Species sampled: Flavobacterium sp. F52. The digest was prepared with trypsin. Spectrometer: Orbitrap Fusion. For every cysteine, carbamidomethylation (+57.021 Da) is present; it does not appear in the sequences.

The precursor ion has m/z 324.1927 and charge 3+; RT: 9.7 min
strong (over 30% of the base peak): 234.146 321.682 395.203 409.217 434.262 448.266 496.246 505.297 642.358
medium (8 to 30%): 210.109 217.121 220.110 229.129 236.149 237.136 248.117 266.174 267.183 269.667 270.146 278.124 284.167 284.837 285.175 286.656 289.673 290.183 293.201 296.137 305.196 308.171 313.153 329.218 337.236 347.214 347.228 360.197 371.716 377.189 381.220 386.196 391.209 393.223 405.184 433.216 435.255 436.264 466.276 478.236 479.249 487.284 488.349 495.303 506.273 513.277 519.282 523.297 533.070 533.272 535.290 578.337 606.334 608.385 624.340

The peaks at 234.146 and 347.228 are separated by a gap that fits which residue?
Gap of 113.082 observed, consistent with residue mass 113.084 for leucine or isoleucine (L/I).

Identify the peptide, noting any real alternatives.
  TKVHASISK - 99%

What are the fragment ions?
234.146 is y2; 347.228 is y3; 434.262 is y4; 505.297 is y5; 642.358 is y6; 321.682 is y6++; 329.218 is b3; 466.276 is b4; 624.340 is b6; 217.121 is y2-NH3; 487.284 is y5-H2O; 448.266 is b4-H2O; 606.334 is b6-H2O; 278.124 is internal-HAS-H2O; 296.137 is internal-HAS; 308.171 is internal-VHA; 395.203 is internal-VHAS; 409.217 is internal-HASI; 436.264 is internal-KVHA

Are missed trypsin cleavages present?
The count is 1, after K2.

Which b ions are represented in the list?
b3, b4 and b6.

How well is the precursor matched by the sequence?
The m/z calculates to 324.1942, so the error is -4.6 ppm.